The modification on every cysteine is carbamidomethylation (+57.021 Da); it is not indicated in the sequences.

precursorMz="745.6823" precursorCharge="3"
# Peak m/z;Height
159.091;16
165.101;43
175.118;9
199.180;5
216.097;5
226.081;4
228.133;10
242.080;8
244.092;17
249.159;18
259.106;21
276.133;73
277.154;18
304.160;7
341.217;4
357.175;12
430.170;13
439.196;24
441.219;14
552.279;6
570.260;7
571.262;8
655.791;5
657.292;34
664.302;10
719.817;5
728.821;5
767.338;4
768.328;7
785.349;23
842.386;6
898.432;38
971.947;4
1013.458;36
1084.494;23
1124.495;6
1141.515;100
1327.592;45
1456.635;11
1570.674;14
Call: FQYLINEWGADLQSEHER - 99%
PTMs: none | Formula: C100H143N27O32 | Mass error: -6.3 ppm | Backbone bonds with an ion: 16 of 17 | Protein match: Asparagine--tRNA ligase (asnC, A5FME6) | Protein positions: 337-354 | Protein's organism: Flavobacterium johnsoniae | Order not shown by the fragments: F1-Q2
Peaks accounted for: y1 at 175.118, y2 at 304.160, y3 at 441.219, y4 at 570.260, y5 at 657.292, y6 at 785.349, y7 at 898.432, y8 at 1013.458, y9 at 1084.494, y10 at 1141.515, y10²⁺ at 571.262, y11 at 1327.592, y11²⁺ at 664.302, y12 at 1456.635, y12²⁺ at 728.821, y13 at 1570.674, y14²⁺ at 842.386, b2 at 276.133, b3 at 439.196, b4 at 552.279, y6-H2O at 767.338, y6-NH3 at 768.328, y10-NH3 at 1124.495, y11-NH3²⁺ at 655.791, y12-H2O²⁺ at 719.817, y16-NH3²⁺ at 971.947, b2-NH3 at 259.106, internal-QS at 216.097, internal-NE-H2O at 226.081, internal-IN at 228.133, internal-NE at 244.092, internal-YL-CO at 249.159, internal-YL at 277.154, internal-LIN at 341.217, internal-INE at 357.175, internal-NEW at 430.170, immonium W at 159.091

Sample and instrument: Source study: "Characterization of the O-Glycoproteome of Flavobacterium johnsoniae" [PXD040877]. Species sampled: Flavobacterium johnsoniae UW101. Recorded for this sample: strain: UW101; material: soluble fraction; extract: SDS-PAGE gel bands, trypsin digest. The digestion used trypsin. The data come from Orbitrap Fusion Lumos.